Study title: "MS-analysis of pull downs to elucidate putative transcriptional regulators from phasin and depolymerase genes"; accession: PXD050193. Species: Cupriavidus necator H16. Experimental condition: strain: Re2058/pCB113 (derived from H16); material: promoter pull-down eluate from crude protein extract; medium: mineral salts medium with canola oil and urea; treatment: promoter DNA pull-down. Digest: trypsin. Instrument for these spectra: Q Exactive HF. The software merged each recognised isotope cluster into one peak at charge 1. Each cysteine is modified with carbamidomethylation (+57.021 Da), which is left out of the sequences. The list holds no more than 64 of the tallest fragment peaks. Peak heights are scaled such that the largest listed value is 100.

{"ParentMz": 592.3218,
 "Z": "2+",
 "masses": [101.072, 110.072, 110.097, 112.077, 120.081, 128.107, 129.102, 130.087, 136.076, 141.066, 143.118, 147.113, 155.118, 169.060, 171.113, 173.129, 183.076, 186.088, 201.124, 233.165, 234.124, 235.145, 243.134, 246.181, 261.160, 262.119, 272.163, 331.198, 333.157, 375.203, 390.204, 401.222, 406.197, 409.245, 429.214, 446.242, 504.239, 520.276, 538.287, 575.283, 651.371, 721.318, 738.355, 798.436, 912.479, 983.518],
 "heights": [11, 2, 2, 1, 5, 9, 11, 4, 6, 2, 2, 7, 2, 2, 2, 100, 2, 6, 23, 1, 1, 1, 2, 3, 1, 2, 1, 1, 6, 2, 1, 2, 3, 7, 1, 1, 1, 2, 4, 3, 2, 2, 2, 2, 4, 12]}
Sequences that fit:
1) TVANFLEYVK - 99%
PTMs: none; Calculated monoisotopic mass: 1182.6285 Da; Error: +0.5 ppm; Explained intensity: 83%; Cleavages seen: 8 of 9; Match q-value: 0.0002; Source protein: Peptidyl-prolyl cis-trans isomerase (ppiA, Q0KCB1); Position in protein: 54-63; Neutral mass: 1182.629 Da; Stretches of unproven order: T1-V2
Marked peaks: 147.113 y1; 246.181 y2; 409.245 y3; 538.287 y4; 651.371 y5; 798.436 y6; 912.479 y7; 983.518 y8; 201.124 b2; 272.163 b3; 129.102 y1-H2O; 130.087 y1-NH3; 520.276 y4-H2O; 173.129 a2; 143.118 int VA-CO; 171.113 int VA; 186.088 int AN; 233.165 int FL-CO; 234.124 int NF-CO; 243.134 int LE; 261.160 int FL; 262.119 int NF; 333.157 int ANF; 375.203 int NFL; 390.204 int FLE; 406.197 int LEY; 446.242 int ANFL; 120.081 immonium F; 136.076 immonium Y